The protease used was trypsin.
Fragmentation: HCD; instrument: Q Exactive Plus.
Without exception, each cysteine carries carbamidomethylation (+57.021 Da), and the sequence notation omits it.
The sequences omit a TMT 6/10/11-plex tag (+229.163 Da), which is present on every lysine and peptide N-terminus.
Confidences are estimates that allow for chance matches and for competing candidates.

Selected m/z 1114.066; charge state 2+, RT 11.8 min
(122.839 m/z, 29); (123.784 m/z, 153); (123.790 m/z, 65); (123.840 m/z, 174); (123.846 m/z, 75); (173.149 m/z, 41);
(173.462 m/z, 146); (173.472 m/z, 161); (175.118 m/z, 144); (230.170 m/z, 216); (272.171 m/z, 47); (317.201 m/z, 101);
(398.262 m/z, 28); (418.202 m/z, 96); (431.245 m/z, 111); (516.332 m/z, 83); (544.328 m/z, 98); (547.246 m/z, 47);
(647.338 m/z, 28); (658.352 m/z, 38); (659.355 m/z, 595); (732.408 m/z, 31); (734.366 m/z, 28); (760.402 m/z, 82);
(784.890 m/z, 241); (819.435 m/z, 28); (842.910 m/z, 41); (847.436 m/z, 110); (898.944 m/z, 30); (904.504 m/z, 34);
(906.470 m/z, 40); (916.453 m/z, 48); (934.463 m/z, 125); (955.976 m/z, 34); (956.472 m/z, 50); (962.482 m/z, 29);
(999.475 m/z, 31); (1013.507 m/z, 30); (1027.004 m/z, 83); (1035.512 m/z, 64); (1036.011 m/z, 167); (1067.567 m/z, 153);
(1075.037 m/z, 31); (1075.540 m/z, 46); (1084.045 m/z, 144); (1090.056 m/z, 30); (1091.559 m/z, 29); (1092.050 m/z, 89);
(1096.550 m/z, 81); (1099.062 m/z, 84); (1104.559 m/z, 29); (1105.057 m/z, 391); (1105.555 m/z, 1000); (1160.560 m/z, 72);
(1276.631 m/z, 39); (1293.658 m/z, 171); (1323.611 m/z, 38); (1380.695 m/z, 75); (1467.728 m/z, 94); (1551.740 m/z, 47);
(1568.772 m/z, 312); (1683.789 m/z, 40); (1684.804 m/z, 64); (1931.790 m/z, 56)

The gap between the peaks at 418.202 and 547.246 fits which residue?
It works out to 129.044, which fits glutamate (E) (residue mass 129.043).

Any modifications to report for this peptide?
The answer is no.

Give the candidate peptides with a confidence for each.
SNLDTSSPEYKENER (firm, 99%)

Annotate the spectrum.
175.118 y1, 230.170 cleaved tag, 317.201 b1, 418.202 y3, 431.245 b2, 516.332 a3, 544.328 b3, 547.246 y4, 647.338 y8 2+, 659.355 b4, 732.408 a5, 734.366 y10 2+, 760.402 b5, 784.890 y11 2+, 819.435 a6, 847.436 b6, 898.944 y13 2+, 904.504 y5, 906.470 a7, 916.453 b7-H2O, 934.463 b7, 962.482 b13 2+, 1013.507 b8-H2O, 1027.004 b14 2+, 1067.567 y6, 1105.057 prec-H2O 2+, 1105.555 prec-NH3 2+, 1160.560 b9, 1276.631 y8-NH3, 1293.658 y8, 1380.695 y9, 1467.728 y10, 1551.740 y11-NH3, 1568.772 y11, 1683.789 y12, 1684.804 y12 isotope

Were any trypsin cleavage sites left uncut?
1 left uncut: after K11.

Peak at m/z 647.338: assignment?
The peak at m/z 647.338 is assigned to y8 2+, which represents the last 8 residues (PEYKENER), charge 2+.